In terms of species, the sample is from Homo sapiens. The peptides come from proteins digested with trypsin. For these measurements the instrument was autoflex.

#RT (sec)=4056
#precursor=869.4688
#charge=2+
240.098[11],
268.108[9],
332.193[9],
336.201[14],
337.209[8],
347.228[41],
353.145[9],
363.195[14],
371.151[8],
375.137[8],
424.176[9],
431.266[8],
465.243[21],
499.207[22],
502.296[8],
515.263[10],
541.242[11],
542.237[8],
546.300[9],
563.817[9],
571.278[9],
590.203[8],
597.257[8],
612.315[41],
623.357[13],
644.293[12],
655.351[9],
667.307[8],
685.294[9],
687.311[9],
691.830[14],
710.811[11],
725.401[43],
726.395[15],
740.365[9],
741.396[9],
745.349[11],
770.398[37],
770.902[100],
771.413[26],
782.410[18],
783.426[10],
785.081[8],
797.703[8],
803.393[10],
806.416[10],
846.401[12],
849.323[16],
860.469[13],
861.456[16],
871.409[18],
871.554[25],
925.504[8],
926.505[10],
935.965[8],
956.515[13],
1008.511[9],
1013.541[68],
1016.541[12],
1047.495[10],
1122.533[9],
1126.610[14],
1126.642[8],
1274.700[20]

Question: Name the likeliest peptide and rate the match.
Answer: VVHEFIGGYIFLSTR (0.99)

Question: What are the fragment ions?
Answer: 336.201 b3+ | 363.195 y3+ | 465.243 b4+ | 563.817 y10++ | 612.315 b5+ | 623.357 y5+ | 725.401 b6+ | 770.398 y13++ | 782.410 b7+ | 860.469 precursor-H2O++ | 956.515 y8+ | 1013.541 y9+ | 1126.610 y10+

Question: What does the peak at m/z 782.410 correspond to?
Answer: Ion b7+ is the peak at m/z 782.410: the first 7 residues (VVHEFIG), charge 1+.